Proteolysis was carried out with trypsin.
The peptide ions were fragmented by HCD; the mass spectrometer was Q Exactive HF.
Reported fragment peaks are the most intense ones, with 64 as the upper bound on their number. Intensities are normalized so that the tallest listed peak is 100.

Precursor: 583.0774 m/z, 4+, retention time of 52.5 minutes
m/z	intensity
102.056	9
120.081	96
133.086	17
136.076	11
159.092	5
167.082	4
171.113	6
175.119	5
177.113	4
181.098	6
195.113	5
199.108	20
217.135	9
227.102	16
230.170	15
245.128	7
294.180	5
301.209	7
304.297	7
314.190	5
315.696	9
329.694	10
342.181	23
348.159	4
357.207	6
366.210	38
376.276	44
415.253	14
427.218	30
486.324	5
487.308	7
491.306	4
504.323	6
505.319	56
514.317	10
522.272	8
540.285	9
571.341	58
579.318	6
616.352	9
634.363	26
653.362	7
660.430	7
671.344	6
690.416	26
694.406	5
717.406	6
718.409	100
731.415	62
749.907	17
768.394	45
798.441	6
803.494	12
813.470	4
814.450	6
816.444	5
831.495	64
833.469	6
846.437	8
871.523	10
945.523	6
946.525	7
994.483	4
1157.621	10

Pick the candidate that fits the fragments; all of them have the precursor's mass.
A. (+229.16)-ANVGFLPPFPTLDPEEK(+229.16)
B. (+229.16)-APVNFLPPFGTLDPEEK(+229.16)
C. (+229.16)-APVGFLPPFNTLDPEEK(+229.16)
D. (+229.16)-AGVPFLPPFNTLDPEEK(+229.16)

The peptide is (+229.16)-ANVGFLPPFPTLDPEEK(+229.16) (A). The b and y ions that match come to 15 for A, 8 for B, 7 for C and 7 for D.

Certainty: 0.99
Peak annotations:
imm(E) 102.056
imm(F) 120.081
int(PT-CO) 171.113
int(PT-H2O) 181.098
int(PP) 195.113
int(PT) 199.108
int(PF-CO) 217.135
int(PE) 227.102
cleaved tag 230.170
int(PF) 245.128
b1 301.209
int(PPF) 342.181
y4-H2O^2 357.207
y4^2 366.210
y1 376.276
b2 415.253
int(PTLD) 427.218
a3 486.324
y2-H2O 487.308
y2 505.319
b3 514.317
y7-NH3^2 522.272
int(PPFPT) 540.285
b4 571.341
y8^2 579.318
y3-H2O 616.352
y3 634.363
int(PPFPTL) 653.362
int(PFPTLD) 671.344
a5 690.416
b5 718.409
y4 731.415
y11^2 749.907
a6 803.494
b6 831.495
y5 846.437
y8 1157.621